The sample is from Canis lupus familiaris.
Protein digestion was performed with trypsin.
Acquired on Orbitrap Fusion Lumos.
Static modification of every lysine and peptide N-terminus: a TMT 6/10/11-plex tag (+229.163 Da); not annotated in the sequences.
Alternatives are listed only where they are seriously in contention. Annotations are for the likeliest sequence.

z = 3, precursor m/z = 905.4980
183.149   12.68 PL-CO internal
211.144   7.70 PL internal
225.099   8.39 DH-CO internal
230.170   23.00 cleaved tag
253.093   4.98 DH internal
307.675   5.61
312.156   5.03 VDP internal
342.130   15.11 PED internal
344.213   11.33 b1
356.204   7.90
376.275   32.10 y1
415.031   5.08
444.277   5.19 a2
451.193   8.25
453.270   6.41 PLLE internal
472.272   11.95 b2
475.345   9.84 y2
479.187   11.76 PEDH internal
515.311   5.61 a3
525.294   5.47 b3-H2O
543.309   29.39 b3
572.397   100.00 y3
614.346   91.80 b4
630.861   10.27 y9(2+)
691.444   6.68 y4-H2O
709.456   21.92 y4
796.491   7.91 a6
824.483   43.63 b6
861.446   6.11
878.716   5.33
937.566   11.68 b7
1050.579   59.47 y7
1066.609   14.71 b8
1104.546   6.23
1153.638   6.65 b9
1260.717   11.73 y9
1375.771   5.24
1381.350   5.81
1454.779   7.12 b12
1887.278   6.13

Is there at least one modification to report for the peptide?
Modifications to report: none.

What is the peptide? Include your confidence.
NQAAPLLESSVDPLPEDHPVK
Reliability: very strong, 98%

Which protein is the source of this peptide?
RING-type E3 ubiquitin transferase (RNF213, A0A8C0PZK5), residues 582 to 602 (shared; other genes: 2).